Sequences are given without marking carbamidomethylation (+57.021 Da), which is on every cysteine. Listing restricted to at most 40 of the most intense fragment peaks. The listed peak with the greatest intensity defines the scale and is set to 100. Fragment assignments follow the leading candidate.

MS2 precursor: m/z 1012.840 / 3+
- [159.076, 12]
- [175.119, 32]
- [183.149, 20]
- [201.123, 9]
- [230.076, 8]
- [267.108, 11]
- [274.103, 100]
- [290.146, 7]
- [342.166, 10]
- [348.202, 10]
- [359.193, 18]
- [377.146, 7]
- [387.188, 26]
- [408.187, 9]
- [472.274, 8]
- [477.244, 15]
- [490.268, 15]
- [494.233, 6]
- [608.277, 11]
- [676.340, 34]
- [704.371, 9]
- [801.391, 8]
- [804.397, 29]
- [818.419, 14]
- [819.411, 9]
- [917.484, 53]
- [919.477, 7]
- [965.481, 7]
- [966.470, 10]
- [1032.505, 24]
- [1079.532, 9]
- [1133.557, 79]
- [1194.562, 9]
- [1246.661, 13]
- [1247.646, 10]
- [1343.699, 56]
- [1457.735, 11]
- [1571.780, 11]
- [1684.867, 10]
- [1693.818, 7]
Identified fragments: b2 (159.076); y1 (175.119); SL internal (201.123); DN internal (230.076); HE internal (267.108); b3 (274.103); y2 (290.146); PIH internal (348.202); a4 (359.193); DNF internal (377.146); b4 (387.188); PIHE internal (477.244); y4 (490.268); HELN internal (494.233); y5 (676.340); PIHELN internal (704.371); y6 (804.397); y7 (917.484); y8 (1032.505); y9 (1133.557); y11 (1343.699); y12 (1457.735); y13 (1571.780); y14 (1684.867); b15 (1693.818)
Ranking: {"TGDLIDNFPIHELNNPITDLQWSLDR": 0.99}
Modified residues: none | Calculated mass: 3035.4989 Da | Bonds covered: 15 of 25 | From protein: Eukaryotic translation initiation factor 3 subunit I (TIF34, A0A175VYL3) | Position in protein: 178-203 | Neutral mass: 3035.498 Da | Order taken from the database: T1-G2, I5-E12, P16-I17, S23-L24

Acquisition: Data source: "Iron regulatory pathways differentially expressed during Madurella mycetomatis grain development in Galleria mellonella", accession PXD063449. The origin of the sample is Madurella mycetomatis. Experimental condition: strain: MM55; material: mycelia; treatment: iron limitation; time: 7 days; medium: iron-deplete yeast nitrogen base with glucose and glutamine, pH 6.5; extract: SDS lysate, FASP tryptic digest. The peptides result from digestion with trypsin. Peptides were fragmented with HCD and the spectra were recorded on Q Exactive.